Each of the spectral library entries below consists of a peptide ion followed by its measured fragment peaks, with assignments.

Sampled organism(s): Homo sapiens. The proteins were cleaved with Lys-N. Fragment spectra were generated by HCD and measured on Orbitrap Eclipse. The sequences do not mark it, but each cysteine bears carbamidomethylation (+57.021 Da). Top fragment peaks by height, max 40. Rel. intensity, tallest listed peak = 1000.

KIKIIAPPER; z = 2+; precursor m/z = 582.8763
120.081 (314)
129.090 (49)
129.102 (1000)
130.050 (65)
136.076 (55)
147.076 (58)
165.054 (43)
175.119 (90) y(1)
182.080 (59)
197.164 (125)
224.175 (42) b(2)-H2O
229.023 (102)
242.186 (151) b(2)
261.972 (56)
307.977 (53)
313.222 (43)
355.269 (68) int. IKI
370.279 (57) b(3)
383.264 (47)
455.370 (45) a(4)
462.284 (168) y(8)^2
465.355 (79) b(4)-H2O
481.242 (95) y(4)-NH3
483.364 (79) b(4)
498.265 (333) y(4)
569.303 (379) y(5)
571.303 (63)
574.366 (35) parent-NH3^2
596.456 (62)
667.483 (49) b(6)
682.385 (698) y(6)
696.857 (42)
760.906 (42)
761.411 (50)
795.472 (436) y(7)
800.380 (54)
897.397 (46)
914.423 (166)
923.565 (365) y(8)
1036.650 (115) y(9)
Estimated probability: 0.99